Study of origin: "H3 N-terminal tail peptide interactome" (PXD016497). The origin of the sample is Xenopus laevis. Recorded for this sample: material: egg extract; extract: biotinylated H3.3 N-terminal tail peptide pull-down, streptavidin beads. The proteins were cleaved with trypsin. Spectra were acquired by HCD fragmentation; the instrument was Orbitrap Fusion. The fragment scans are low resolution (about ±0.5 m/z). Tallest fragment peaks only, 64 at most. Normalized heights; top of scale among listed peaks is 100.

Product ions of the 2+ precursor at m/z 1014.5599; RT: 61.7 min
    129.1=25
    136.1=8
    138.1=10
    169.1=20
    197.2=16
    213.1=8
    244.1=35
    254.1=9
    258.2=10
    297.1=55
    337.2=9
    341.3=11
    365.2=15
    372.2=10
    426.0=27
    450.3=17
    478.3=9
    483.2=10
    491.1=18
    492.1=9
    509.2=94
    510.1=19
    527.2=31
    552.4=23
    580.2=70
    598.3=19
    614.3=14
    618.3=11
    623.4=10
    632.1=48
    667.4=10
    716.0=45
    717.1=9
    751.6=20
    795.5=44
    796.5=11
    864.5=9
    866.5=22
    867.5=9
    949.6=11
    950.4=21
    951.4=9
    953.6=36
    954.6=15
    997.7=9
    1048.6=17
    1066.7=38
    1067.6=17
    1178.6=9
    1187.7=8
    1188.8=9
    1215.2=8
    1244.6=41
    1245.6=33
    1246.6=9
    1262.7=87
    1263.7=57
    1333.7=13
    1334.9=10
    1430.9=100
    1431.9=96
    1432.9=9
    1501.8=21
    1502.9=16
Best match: (-17.03)-QGQETAPAPVLSAPVLNKPK, 99%
Modifications: cyclisation to pyroglutamate on the N-terminus | Calculated mass: 2027.1051 Da | Matched intensity: 72% | Bonds covered: 13 of 19 | Measured neutral mass: 2027.105 Da | Residues the ladder does not order: Q1-G2, P9-V10, P14-N17, P19-K20
Peaks accounted for:
y1-H2O: 129.1
b2: 169.1
y2: 244.1
b3: 297.1
y3: 372.2
b4: 426.0
b5-H2O: 509.2
b5: 527.2
b6-H2O: 580.2
b6: 598.3
y12^2: 632.1
y13^2 or a7: 667.4
y14^2: 716.0
y15^2: 751.6
y7: 795.5
y7 13C: 796.5
y8: 866.5
y8 13C: 867.5
y9: 953.6
y9 13C: 954.6
y10-H2O: 1048.6
y10: 1066.7
y10 13C: 1067.6
y12: 1262.7
y12 13C: 1263.7
y13: 1333.7
y13 13C: 1334.9
y14: 1430.9
y14 13C: 1431.9
y15: 1501.8
y15 13C: 1502.9